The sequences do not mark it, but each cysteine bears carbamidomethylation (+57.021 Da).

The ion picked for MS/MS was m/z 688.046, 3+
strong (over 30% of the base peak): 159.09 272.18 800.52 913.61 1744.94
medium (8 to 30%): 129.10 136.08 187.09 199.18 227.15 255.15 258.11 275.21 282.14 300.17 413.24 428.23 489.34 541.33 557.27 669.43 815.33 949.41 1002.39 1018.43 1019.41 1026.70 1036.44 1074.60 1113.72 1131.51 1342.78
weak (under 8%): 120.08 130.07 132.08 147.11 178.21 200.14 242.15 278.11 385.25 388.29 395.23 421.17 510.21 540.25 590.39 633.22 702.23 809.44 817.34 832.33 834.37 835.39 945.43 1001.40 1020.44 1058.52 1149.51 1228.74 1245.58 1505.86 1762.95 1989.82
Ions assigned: 913.61 (y8) | 272.18 (a2) | 800.52 (y7) | 1744.94 (y15-H2O) | 159.09 (imm. W) | 1036.44 (b8) | 1026.70 (y9) | 300.17 (b2) | 541.33 (int PTTLK) | 1019.41 (b8-NH3) | 258.11 (int QE) | 428.23 (b3) | 1342.78 (y12) | 557.27 (b4) | 1018.43 (b8-H2O) | 413.24 (int LPTT) | 129.10 (y1-H2O) | 136.08 (imm. Y) | 949.41 (b7) | 669.43 (y6-H2O) | 275.21 (y2) | 1113.72 (y10) | 489.34 (y4) | 1131.51 (b9-H2O) | 590.39 (y5) | 147.11 (y1) | 1505.86 (y13) | 1762.95 (y15) | 388.29 (y3) | 540.25 (b4-NH3) | 1228.74 (y11) | 278.11 (int YN) | 1245.58 (b10-NH3) | 809.44 (y14-NH3^2) | 242.15 (int IQ) | 834.37 (b6) | 1149.51 (b9) | 817.34 (b6-NH3) | 421.17 (int QEY)
Putative peptide: WIQEYNDSILLPTTLKK 99%
Matched intensity: 77% | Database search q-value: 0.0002

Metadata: The study covers Spodoptera frugiperda and Trichoplusia ni. Experimental condition: strain: High Five; material: cells; extract: tryptic peptides, high pH reversed-phase prefractionated; method: MaxQuant Andromeda peak list, HCD FTMS. Enzyme: trypsin. Processing: isotope clusters collapsed and converted to charge 1; other peaks left as measured.